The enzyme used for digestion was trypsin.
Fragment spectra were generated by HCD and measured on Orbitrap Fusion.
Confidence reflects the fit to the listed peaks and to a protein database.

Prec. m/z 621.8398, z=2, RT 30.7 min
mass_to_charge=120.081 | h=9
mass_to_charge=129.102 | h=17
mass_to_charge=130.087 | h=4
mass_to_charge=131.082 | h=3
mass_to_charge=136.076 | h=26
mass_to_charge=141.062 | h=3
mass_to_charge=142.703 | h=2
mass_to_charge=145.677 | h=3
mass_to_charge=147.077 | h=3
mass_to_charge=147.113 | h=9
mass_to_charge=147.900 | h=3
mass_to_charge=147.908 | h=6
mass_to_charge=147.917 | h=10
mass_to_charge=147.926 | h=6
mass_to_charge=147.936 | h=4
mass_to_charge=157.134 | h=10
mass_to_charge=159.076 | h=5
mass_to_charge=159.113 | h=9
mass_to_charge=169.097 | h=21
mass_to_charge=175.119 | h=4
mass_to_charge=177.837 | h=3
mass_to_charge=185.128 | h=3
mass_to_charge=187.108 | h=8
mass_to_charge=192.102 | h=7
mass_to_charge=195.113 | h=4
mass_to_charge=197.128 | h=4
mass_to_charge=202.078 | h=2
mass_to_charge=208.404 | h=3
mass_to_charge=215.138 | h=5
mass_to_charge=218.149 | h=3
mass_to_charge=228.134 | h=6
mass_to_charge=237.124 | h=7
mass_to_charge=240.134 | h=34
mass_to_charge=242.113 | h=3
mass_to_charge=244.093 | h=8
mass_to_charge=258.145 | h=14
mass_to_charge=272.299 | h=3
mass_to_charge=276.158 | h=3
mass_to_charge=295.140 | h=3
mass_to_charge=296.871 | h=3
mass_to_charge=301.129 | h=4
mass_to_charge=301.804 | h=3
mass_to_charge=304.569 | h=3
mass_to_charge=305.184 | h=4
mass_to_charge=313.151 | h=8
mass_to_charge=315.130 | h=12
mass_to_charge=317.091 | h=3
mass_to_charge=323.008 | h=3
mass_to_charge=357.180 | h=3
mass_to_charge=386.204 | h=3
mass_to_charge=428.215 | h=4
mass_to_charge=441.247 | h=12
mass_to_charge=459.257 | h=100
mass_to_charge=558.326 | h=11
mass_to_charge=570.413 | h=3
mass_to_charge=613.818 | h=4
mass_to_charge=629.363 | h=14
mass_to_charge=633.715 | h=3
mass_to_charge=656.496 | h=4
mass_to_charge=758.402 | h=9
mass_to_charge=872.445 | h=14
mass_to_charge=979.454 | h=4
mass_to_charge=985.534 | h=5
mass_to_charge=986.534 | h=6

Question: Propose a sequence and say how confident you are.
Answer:
1. VSALNEAVPGSAK [0.99]

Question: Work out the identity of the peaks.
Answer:
129.102	y1-H2O
130.087	y1-NH3
131.082	int(SA-CO)
147.113	y1
157.134	int(AL-CO)
159.076	int(SA)
159.113	a2
169.097	b2-H2O
185.128	int(AL)
187.108	b2
197.128	int(VP)
218.149	y2
228.134	int(LN)
240.134	b3-H2O
242.113	int(PGS)
244.093	int(NE)
258.145	b3
305.184	y3
313.151	int(PGSA)
315.130	int(NEA)
357.180	int(LNE)
386.204	int(SALN)
428.215	y9-NH3++
441.247	y5-H2O
459.257	y5
558.326	y6
629.363	y7
758.402	y8
872.445	y9
985.534	y10

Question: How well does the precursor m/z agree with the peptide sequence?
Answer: Using the theoretical m/z of 621.8381, one obtains an error of +2.8 ppm.

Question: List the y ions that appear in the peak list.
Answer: y1, y2, y3, y5, y6, y7, y8, y9 and y10.